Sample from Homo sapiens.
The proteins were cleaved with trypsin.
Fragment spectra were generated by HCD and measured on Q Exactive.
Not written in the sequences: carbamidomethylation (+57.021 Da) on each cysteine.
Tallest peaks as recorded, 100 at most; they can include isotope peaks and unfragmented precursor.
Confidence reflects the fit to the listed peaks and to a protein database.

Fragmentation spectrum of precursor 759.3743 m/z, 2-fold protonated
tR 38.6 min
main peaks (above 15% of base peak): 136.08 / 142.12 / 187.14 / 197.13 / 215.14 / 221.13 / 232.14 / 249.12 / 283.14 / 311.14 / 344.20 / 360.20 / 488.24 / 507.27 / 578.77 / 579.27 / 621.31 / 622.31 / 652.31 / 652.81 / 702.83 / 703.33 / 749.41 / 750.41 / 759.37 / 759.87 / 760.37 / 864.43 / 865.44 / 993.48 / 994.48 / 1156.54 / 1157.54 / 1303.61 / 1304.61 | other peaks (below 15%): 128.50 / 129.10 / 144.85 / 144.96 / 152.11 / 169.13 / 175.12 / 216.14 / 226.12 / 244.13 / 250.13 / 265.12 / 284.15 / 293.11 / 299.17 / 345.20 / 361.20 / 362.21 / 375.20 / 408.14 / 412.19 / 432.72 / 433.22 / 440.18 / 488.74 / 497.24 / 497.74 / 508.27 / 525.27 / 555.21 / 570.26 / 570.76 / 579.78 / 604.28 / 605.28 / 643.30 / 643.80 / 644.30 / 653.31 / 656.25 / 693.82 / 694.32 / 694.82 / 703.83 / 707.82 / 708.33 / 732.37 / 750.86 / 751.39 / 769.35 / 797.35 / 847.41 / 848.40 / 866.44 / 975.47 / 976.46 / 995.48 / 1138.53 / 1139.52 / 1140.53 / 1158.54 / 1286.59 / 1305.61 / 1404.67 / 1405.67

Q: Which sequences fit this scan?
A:
1. ITFYEDKNFQGR 99%

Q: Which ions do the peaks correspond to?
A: 136.08 = imm. Y | 175.12 = y1 | 187.14 = a2 | 197.13 = b2-H2O | 215.14 = b2 | 216.14 = b2 isotope | 221.13 = int TF-CO | 232.14 = y2 | 244.13 = int DK | 249.12 = int TF | 250.13 = int TF isotope | 265.12 = int YE-CO | 283.14 = int FY-CO | 284.15 = int FY-CO isotope | 293.11 = int YE | 311.14 = int FY | 344.20 = b3-H2O | 345.20 = b3-H2O isotope | 360.20 = y3 | 361.20 = y3 isotope | 362.21 = b3 | 375.20 = y6++ | 408.14 = int YED | 412.19 = int TFY | 432.72 = y7++ | 433.22 = y7++ isotope | 440.18 = int FYE | 488.24 = y8-H2O++ | 488.74 = y8-H2O++ isotope | 497.24 = y8++ | 497.74 = y8++ isotope | 507.27 = y4 | 508.27 = y4 isotope | 525.27 = b4 | 555.21 = int FYED | 570.26 = y9-NH3++ | 570.76 = y9-NH3++ isotope | 578.77 = y9++ | 579.27 = y9++ isotope | 579.78 = y9++ 2nd isotope | 604.28 = y5-NH3 | 605.28 = y5-NH3 isotope | 621.31 = y5 | 622.31 = y5 isotope | 643.30 = y10-H2O++ | 643.80 = b10++ | 644.30 = b10++ isotope | 652.31 = y10++ | 652.81 = y10++ isotope | 653.31 = y10++ 2nd isotope | 693.82 = y11-H2O++ | 694.32 = y11-NH3++ | 694.82 = y11-NH3++ isotope | 702.83 = y11++ | 703.33 = y11++ isotope | 703.83 = y11++ 2nd isotope | 732.37 = y6-NH3 | 749.41 = y6 | 750.41 = y6 isotope | 750.86 = parent-NH3++ | 759.37 = parent++ | 759.87 = parent++ isotope | 760.37 = parent++ 2nd isotope | 769.35 = b6 | 847.41 = y7-NH3 | 864.43 = y7 | 865.44 = y7 isotope | 866.44 = y7 2nd isotope | 975.47 = y8-H2O | 976.46 = y8-NH3 | 993.48 = y8 | 994.48 = y8 isotope | 995.48 = y8 2nd isotope | 1138.53 = y9-H2O | 1156.54 = y9 | 1157.54 = y9 isotope | 1158.54 = y9 2nd isotope | 1303.61 = y10 | 1304.61 = y10 isotope | 1305.61 = y10 2nd isotope

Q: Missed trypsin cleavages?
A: 1 in total, after K7.

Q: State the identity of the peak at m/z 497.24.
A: Peak at m/z 497.24, assigned y8++: the last 8 residues (EDKNFQGR), charge 2+.

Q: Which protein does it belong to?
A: Gamma-crystallin S (CRYGS, P22914), residues 8 to 19.